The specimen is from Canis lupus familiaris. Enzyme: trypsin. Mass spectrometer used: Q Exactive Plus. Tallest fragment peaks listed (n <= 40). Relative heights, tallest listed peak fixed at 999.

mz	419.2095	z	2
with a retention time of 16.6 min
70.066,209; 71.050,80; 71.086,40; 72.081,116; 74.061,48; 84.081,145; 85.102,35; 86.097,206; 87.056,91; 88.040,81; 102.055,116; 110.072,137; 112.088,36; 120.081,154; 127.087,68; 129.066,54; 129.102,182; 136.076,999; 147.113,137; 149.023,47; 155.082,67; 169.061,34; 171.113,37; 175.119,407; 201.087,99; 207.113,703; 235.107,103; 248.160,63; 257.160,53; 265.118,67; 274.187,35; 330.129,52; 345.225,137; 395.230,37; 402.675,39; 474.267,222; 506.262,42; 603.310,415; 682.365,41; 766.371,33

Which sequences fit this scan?
AYEEAVR, 0.99

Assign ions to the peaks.
175.119: y1
274.187: y2
345.225: y3
474.267: y4
603.310: y5
766.371: y6
235.107: b2
257.160: y2-NH3
207.113: a2
171.113: internal AV
201.087: internal EA
330.129: internal EEA
72.081: Imm-V
102.055: Imm-E
112.088: Imm-R-NH3
136.076: Imm-Y

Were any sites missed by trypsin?
No, none.